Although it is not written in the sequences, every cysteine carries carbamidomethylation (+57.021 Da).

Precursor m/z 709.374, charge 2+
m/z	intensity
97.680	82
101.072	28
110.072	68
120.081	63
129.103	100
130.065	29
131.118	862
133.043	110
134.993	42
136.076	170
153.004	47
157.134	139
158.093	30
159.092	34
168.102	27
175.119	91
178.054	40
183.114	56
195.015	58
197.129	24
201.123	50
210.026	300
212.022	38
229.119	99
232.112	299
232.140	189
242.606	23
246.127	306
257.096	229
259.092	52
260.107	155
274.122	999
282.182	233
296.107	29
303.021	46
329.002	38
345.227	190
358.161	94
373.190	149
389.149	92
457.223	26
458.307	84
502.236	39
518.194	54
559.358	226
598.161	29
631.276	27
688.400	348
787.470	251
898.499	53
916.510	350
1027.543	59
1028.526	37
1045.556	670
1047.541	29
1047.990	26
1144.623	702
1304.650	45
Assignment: LCVEEVETILGR
Confidence: firm
Alternatives: none in contention
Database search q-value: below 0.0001
Order not fixed by the main ion series: none
Peak annotations:
133.04 imm. C(cam)
158.09 y1-NH3
175.12 y1
201.12 internal-VE-CO
229.12 internal-VE
232.11 internal-CV-CO
232.14 y2
246.13 a2
259.09 internal-EE
260.11 internal-CV
274.12 b2
345.23 y3
358.16 internal-VEE
373.19 b3
389.15 internal-CVE
458.31 y4
502.24 b4
518.19 internal-CVEE
559.36 y5
631.28 b5
688.40 y6
787.47 y7
898.50 y8-H2O
916.51 y8
1027.54 y9-H2O
1028.53 y9-NH3
1045.56 y9
1144.62 y10
1304.65 y11

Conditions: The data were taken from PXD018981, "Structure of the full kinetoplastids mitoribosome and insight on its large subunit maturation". Species listed for the study: Leishmania tarentolae and Trypanosoma cruzi cruzi. Enzyme: trypsin. Instrument of acquisition: Q Exactive.